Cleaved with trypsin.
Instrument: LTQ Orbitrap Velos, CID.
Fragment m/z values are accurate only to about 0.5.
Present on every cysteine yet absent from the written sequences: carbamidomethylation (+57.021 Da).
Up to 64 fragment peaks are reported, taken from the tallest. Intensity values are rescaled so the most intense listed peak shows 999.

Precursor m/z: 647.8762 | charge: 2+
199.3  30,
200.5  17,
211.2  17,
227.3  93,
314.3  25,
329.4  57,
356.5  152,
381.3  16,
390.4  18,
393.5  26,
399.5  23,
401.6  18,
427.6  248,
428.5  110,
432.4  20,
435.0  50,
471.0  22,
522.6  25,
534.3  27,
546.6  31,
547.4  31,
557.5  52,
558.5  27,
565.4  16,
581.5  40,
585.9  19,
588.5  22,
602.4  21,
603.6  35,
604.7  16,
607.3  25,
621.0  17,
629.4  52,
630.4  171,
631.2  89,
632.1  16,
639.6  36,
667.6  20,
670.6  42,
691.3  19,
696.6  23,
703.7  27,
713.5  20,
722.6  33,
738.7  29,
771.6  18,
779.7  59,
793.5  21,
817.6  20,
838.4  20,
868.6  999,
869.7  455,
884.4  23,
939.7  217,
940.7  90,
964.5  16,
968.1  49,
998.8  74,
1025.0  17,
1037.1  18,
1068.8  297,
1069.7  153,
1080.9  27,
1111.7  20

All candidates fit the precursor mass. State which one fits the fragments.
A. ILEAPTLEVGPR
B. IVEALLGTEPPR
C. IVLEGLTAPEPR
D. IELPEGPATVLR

Answer A: ILEAPTLEVGPR.

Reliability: secure, 99%
Assignments:
199.3  a2
227.3  b2
329.4  y3
356.5  b3
399.5  a4
427.6  b4
435.0  y8^2
557.5  y5
670.6  y6
738.7  b7
868.6  y8
869.7  y8 13C
939.7  y9
940.7  y9 13C
1068.8  y10
1069.7  y10 13C